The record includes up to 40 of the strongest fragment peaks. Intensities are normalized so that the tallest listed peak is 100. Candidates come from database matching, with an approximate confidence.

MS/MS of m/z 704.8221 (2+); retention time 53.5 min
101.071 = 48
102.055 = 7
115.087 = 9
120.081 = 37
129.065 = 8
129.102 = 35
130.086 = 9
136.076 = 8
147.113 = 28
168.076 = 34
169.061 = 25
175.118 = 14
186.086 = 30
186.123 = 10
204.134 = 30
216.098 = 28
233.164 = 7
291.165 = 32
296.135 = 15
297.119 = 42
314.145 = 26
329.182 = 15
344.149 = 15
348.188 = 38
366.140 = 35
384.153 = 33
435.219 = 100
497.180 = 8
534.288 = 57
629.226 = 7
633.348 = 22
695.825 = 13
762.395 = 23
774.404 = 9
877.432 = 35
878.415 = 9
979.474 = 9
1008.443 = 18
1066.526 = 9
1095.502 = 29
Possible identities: {"QGQSMDEVVSGSGK": 0.99}
Modified residues: none
Calculated monoisotopic mass: 1407.6300 Da
Precursor mass error: -0.3 ppm
Explained intensity: 78%
Backbone bonds with an ion: 11 of 13
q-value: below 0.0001
Neutral mass: 1407.630 Da
Order not shown by the fragments: Q1-G2, S4-M5
Assignments: 101.07 is a1, 102.06 is immonium E, 129.10 is y1-H2O, 130.09 is y1-NH3, 147.11 is y1, 168.08 is b2-H2O, 169.06 is b2-NH3, 186.09 is b2, 186.12 is y2-H2O, 204.13 is y2, 216.10 is internal QS, 291.17 is y3, 296.14 is b3-H2O, 297.12 is b3-NH3, 314.15 is b3, 348.19 is y4, 384.15 is b4-NH3, 435.22 is y5, 534.29 is y6, 629.23 is b6-H2O, 633.35 is y7, 695.83 is prec-H2O^2, 762.40 is y8, 877.43 is y9, 1095.50 is y11

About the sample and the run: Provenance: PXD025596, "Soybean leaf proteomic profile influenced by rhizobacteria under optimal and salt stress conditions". Species of origin: Glycine max. Conditions of this sample: material: leaf; setting: growth chamber, vermiculite; time: 28 days after planting. Proteolysis was carried out with trypsin. Instrument | Q Exactive HF.